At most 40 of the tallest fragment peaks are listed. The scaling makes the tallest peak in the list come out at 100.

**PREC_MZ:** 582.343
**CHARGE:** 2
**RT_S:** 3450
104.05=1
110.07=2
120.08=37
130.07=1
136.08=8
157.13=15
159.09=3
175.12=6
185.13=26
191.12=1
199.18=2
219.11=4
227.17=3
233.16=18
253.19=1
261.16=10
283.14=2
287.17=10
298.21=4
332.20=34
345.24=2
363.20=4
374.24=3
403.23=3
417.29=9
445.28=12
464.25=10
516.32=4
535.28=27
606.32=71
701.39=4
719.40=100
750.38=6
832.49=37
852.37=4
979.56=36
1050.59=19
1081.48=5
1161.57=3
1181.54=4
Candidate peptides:
* IAFILAATSTR 99%
Bond coverage: 9 of 10 | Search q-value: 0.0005 | Protein match: Vitellogenin-like (AOXY_G13922, A0AAD8G1Q3) | Observed mass: 1162.671 Da | Specificity: one end was not made by the enzyme | Residues the ladder does not order: S9-T10
Fragment annotation:
m/z 120.08: immonium F
m/z 175.12: y1
m/z 185.13: b2
m/z 191.12: internal-AF-CO
m/z 199.18: internal-IL-CO
m/z 219.11: internal-AF
m/z 227.17: internal-IL
m/z 233.16: internal-FI-CO
m/z 261.16: internal-FI
m/z 298.21: internal-ILA
m/z 332.20: b3
m/z 363.20: y3
m/z 374.24: internal-FIL
m/z 417.29: a4
m/z 445.28: b4
m/z 464.25: y4
m/z 535.28: y5
m/z 606.32: y6
m/z 701.39: y7-H2O
m/z 719.40: y7
m/z 832.49: y8
m/z 979.56: y9
m/z 1050.59: y10

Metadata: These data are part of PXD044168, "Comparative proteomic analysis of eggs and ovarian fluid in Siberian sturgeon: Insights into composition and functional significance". This one is from Acipenser baerii. Comparative proteomic study of eggs and ovarian fluid collected from the same five hormonally stimulated Siberian sturgeon females in the spawning season. The aim was to characterise the protein composition of both materials and identify differentially abundant proteins and their functions. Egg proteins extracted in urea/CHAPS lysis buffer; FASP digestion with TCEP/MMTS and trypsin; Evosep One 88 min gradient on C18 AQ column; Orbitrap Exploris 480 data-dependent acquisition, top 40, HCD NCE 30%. The protease used was trypsin. Recorded on Orbitrap Exploris 480.